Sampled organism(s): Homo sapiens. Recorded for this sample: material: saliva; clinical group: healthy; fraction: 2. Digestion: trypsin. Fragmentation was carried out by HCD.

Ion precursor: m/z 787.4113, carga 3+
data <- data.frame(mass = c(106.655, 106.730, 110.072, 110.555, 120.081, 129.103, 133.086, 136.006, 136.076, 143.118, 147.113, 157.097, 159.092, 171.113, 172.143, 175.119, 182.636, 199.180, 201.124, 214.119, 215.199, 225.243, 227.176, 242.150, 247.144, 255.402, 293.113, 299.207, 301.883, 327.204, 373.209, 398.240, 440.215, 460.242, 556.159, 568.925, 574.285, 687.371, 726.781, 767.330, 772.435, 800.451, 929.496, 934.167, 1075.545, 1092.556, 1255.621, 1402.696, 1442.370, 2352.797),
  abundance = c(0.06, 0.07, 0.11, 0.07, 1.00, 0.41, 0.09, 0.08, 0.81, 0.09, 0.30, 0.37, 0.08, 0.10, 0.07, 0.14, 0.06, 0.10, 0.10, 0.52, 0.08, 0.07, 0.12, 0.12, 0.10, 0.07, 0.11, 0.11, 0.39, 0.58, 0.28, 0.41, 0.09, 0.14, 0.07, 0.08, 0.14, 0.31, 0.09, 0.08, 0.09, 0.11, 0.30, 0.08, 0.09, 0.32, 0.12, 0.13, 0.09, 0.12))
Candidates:
* (carb)-LGLALNFSVFYYEILNSPEK (prob. 99%)
Mods: carbamylation on the N-terminus
Elemental formula: C112H166N24O32
Calculated monoisotopic mass: 2359.2100 Da
Measured neutral mass: 2359.212 Da
Ion assignments: {"y1+": 147.113, "y3+": 373.209, "y4+": 460.242, "y5+": 574.285, "y6+": 687.371, "y7+": 800.451, "y8+": 929.496, "y9+": 1092.556, "y10+": 1255.621, "y11+": 1402.696, "b1+": 157.097, "b2+": 214.119, "b3+": 327.204, "b4+": 398.240, "b7+": 772.435, "a1+": 129.103, "a3+": 299.207, "internal-GL-CO": 143.118, "internal-GL": 171.113, "internal-IL-CO": 199.180, "internal-IL": 227.176, "internal-GLA": 242.150, "internal-VF": 247.144, "internal-YE": 293.113, "immonium F": 120.081, "immonium Y": 136.076}